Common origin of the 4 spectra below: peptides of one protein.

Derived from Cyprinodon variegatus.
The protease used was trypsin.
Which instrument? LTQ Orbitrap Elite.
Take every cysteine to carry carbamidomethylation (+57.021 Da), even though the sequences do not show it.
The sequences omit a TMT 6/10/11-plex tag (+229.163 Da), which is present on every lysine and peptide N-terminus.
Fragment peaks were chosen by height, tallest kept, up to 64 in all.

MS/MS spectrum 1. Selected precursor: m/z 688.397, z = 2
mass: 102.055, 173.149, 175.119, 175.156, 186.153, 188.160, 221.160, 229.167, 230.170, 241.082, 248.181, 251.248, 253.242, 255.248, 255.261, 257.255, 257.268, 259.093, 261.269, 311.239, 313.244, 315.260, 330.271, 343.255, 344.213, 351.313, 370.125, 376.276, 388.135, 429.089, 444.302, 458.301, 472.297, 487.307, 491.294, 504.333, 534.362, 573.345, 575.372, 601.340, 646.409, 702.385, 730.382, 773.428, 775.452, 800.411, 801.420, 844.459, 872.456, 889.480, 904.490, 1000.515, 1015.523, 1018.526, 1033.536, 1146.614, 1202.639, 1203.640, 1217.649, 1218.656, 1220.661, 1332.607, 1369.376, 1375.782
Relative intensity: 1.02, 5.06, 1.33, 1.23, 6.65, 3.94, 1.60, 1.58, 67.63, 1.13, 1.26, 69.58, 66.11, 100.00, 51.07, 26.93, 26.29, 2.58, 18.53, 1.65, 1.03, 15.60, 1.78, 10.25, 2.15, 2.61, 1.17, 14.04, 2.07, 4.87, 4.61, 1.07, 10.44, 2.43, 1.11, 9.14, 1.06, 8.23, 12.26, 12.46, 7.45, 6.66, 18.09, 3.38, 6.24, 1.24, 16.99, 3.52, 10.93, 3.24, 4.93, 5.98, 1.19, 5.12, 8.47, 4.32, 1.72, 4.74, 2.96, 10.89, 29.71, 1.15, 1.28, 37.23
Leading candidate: IEEEAAQK
Conf.: 99%
Annotated peaks: imm(E) 102.055 | tag ion 230.170 | a1 315.260 | b1 343.255 | int EEE-H2O 370.125 | y1 376.276 | int EEE 388.135 | a2 444.302 | b2 472.297 | y2-NH3 487.307 | y2 504.333 | a3 573.345 | y3 575.372 | b3 601.340 | y4 646.409 | a4 702.385 | b4 730.382 | a5 773.428 | y5 775.452 | b5 801.420 | a6 844.459 | b6 872.456 | y6 904.490 | b7 1000.515 | y7-H2O 1015.523 | y7 1033.536 | precursor 1375.782

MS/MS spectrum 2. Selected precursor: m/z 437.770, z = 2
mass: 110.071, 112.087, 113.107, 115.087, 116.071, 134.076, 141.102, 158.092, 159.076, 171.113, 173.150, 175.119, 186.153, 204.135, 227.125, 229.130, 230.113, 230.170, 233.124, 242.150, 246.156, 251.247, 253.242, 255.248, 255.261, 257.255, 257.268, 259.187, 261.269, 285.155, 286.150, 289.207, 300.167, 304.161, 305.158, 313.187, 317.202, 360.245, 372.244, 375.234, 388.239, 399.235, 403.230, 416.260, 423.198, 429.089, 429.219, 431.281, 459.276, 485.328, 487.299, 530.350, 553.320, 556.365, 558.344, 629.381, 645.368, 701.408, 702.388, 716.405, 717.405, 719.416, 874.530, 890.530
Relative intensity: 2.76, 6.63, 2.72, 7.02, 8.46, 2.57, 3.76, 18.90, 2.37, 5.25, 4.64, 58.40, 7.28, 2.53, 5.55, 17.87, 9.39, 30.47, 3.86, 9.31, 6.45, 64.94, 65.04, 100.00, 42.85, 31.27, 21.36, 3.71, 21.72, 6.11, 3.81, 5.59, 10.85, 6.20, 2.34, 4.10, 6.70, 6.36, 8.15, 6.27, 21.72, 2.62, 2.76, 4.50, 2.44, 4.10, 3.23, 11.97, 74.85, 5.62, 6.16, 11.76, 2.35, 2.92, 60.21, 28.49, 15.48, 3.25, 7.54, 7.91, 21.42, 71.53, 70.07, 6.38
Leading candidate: SAAVAAR
Conf.: 99%
Annotated peaks: imm(R-NH3) 112.087 | y1-NH3 158.092 | y1 175.119 | y2-NH3 229.130 | tag ion 230.170 | int AAV 242.150 | y2 246.156 | a1 289.207 | y3-NH3 300.167 | int AAVA 313.187 | b1 317.202 | a2 360.245 | b2 388.239 | y4-NH3 399.235 | y4 416.260 | a3 431.281 | b3 459.276 | y5 487.299 | a4 530.350 | b4 558.344 | b5 629.381 | precursor 874.530

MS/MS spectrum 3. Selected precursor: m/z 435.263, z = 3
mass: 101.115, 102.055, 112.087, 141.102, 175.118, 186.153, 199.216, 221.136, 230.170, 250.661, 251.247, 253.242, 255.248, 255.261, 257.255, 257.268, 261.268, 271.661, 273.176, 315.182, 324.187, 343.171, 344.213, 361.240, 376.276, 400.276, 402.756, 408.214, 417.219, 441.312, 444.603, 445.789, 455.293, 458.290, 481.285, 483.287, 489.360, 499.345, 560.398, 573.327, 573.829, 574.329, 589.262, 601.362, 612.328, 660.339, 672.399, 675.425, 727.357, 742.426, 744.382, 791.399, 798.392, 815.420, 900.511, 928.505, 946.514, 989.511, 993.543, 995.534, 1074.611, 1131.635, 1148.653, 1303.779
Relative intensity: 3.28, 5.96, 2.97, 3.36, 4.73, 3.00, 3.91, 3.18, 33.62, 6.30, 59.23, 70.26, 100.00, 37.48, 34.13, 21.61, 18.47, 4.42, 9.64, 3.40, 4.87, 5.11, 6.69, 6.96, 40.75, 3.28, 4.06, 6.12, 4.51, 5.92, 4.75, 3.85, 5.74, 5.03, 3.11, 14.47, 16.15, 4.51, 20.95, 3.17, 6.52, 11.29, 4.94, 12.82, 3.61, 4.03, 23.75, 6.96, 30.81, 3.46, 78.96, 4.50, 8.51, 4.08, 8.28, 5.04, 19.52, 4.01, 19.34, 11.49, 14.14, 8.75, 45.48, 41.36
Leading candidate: NREDALK
Conf.: 99%
Annotated peaks: imm(E) 102.055 | imm(R-NH3) 112.087 | tag ion 230.170 | b2^2 250.661 | b3^2 315.182 | b1 344.213 | y1 376.276 | b5^2 408.214 | b2-NH3 483.287 | y2 489.360 | y3 560.398 | a3 601.362 | b3-NH3 612.328 | y4 675.425 | b4-NH3 727.357 | b4 744.382 | b5-NH3 798.392 | b5 815.420 | a6 900.511 | b6 928.505 | precursor 1303.779

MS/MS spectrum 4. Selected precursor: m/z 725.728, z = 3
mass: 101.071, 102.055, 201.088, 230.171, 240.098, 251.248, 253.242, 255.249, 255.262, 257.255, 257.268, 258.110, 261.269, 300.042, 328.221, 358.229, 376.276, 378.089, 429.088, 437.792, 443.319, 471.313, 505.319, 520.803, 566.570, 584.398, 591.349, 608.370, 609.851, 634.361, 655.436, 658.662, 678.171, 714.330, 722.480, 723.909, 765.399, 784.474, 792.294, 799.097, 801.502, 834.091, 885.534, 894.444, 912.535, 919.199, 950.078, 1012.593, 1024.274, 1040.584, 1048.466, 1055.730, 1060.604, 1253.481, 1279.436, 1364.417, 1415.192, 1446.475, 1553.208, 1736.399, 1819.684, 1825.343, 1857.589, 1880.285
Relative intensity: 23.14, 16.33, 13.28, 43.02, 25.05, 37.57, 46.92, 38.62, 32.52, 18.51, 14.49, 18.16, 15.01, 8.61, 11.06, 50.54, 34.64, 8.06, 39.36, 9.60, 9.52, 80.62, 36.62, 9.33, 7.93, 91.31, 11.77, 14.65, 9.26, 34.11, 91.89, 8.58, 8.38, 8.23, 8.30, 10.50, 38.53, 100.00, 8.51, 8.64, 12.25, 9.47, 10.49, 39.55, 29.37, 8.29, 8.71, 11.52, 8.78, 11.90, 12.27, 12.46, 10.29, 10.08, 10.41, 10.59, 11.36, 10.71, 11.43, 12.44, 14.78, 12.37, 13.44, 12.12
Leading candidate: QILAEQQLQEMEEK
Conf.: 99%
Annotated peaks: imm(Q) 101.071 | imm(E) 102.055 | int AE 201.088 | tag ion 230.171 | int EQ-H2O 240.098 | int EQ 258.110 | b1 358.229 | y1 376.276 | a2 443.319 | b2 471.313 | y2 505.319 | b3 584.398 | y3 634.361 | b4 655.436 | y4 765.399 | b5 784.474 | y5 894.444 | b6 912.535

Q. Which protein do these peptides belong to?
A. Myosin-9 (A0A3Q2DV74).